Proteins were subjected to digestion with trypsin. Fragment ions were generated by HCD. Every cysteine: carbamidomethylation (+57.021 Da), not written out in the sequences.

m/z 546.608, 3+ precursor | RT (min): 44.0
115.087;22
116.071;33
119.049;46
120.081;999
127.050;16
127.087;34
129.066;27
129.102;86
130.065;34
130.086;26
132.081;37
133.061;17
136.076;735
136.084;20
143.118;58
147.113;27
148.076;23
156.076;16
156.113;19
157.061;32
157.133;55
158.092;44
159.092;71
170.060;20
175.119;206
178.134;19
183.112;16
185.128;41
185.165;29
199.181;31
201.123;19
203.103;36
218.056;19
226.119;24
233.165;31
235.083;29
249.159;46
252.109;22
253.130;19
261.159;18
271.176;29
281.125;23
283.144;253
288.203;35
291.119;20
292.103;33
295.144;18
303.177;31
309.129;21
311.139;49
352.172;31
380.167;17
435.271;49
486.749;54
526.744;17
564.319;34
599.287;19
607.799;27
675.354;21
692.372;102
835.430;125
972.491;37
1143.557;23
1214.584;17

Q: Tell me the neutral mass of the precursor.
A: (m/z − 1.00728) × 3 = 1636.802 Da.

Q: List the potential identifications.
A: FYLAGNHE(+14.02)QEFLR
How sure: highly likely, 90%
Not ruled out: none

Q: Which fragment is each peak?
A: 175.119: y1 | 288.203: y2 | 435.271: y3 | 564.319: y4 | 692.372: y5 | 835.430: y6 | 972.491: y7 | 486.749: y7^2 | 1143.557: y9 | 1214.584: y10 | 607.799: y10^2 | 311.139: b2 | 158.092: y1-17 | 271.176: y2-17 | 599.287: y10-17^2 | 283.144: a2 | 129.066: internal AG | 157.133: internal LA-28 | 185.128: internal LA | 233.165: internal FL-28 | 252.109: internal NH | 253.130: internal HE(+14.02)-28 | 261.159: internal FL | 281.125: internal HE(+14.02) | 309.129: internal GNH | 380.167: internal AGNH | 120.081: imm(F) | 136.076: imm(Y)